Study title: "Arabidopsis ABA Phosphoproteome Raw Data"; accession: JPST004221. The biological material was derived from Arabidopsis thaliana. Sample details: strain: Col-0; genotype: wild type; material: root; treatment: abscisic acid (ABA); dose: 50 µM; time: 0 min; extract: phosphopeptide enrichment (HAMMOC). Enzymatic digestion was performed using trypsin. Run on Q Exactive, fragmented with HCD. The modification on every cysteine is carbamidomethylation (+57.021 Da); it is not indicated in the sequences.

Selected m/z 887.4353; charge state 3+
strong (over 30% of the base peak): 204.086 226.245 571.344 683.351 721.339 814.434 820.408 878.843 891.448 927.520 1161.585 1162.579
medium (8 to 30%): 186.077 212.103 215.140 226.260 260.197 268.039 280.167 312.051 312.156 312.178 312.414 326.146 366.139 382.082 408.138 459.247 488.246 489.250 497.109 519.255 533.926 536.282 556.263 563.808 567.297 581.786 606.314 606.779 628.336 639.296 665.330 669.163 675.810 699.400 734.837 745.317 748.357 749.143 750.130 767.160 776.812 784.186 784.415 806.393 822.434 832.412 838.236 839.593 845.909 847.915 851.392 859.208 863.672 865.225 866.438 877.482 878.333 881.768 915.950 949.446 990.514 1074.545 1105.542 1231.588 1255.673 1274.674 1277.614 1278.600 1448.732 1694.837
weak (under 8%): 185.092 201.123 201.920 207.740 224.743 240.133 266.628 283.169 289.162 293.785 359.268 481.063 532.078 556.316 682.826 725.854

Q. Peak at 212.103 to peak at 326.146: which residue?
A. The distance between the peaks is 114.043, which fits the residue mass of asparagine (N), 114.043.

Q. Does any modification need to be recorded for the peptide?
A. Modified: yes (oxidation on M16).

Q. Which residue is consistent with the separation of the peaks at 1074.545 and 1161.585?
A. Gap: 87.040 | Match: serine (S) | Residue mass: 87.032

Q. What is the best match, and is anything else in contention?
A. PNNPIFGQNETSSLSM[Oxidation]IDQPDVLK (very high, 99%)

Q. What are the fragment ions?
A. y10+ M+1 (1162.579); y7+ (814.434); y5+ (571.344); y10+ (1161.585); b6+ (683.351); y8+ (927.520); b3+ (326.146); b5+ (536.282); b5-NH3+ (519.255); y2+ (260.197); y9+ (1074.545); b2+ (212.103); y13+ (1448.732); y11+ (1274.674); b8-NH3+ (851.392); prec-NH3+++ (881.768); PDV internal (312.156); y6+ (699.400); y3+ (359.268)

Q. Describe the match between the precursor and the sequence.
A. theoretical_mz=887.4339; error=+1.5 ppm.

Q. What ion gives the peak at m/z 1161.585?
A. The peak at m/z 1161.585 is y10+: the last 10 residues (SMIDQPDVLK), charge 1+.